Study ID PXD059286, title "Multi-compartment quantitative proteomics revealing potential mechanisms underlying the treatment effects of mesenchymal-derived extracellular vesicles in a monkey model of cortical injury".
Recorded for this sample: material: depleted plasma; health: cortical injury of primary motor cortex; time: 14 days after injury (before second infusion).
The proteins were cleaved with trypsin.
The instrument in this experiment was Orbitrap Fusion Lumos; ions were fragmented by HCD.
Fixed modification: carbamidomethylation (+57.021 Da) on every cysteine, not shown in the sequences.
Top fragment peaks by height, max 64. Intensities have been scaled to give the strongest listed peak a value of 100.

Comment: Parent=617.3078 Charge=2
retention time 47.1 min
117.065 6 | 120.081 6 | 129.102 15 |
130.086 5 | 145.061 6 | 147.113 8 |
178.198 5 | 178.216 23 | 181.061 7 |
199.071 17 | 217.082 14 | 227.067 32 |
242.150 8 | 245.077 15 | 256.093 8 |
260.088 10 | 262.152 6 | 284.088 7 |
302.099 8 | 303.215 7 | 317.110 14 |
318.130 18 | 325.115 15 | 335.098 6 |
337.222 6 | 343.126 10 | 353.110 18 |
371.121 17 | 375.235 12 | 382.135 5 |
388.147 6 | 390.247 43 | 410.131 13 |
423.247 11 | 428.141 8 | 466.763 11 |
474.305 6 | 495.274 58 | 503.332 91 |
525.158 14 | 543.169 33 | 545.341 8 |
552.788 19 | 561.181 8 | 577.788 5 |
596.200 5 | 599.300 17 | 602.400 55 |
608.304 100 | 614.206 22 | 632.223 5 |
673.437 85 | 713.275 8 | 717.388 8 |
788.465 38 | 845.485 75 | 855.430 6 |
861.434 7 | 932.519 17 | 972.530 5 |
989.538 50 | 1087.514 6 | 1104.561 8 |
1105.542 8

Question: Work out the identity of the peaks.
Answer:
147.113: y1 +K
303.215: y2 +R
390.247: y3 +S
503.332: y4 +L
602.400: y5 +V
673.437: y6 +A
337.222: y6^2+
788.465: y7 +D
845.485: y8 +G
423.247: y8^2+
932.519: y9 +S
466.763: y9^2+
989.538: y10 +G
495.274: y10^2+
1104.561: y11 +D
552.788: y11^2+
245.077: b2 +ED
302.099: b3 +G
561.181: b6 +SGD
632.223: b7 +A
1087.514: b11
129.102: y1-H2O
130.086: y1-NH3
227.067: b2-H2O
284.088: b3-H2O
371.121: b4-H2O
428.141: b5-H2O
543.169: b6-H2O
614.206: b7-H2O
713.275: b8-H2O
217.082: a2
608.304: precursor-H2O^2+
117.065: internal GS-CO
145.061: internal GS
260.088: internal DGS
317.110: internal DGSG

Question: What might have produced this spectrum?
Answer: EDGSGDAVLSRK (99%)

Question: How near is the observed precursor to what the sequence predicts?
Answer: Referenced to the computed m/z of 617.3071, the error is +1.1 ppm.